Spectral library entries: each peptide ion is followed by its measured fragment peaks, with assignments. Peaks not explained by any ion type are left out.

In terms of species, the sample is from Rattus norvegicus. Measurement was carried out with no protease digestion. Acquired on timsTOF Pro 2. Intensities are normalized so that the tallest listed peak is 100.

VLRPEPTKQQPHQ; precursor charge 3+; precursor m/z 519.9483
* 284.134 11 y2
* 381.182 30 y3
* 383.197 9 y6 2+
* 492.214 15 y4-NH3
* 509.263 12 y4
* 567.352 19 a5
* 595.342 100 b5
* 620.272 27 y5-NH3
* 637.310 37 y5
* 775.423 15 b7-H2O
* 793.456 26 b7
* 1031.570 21 b9-H2O
* 1049.607 10 b9
Assignment confidence: confident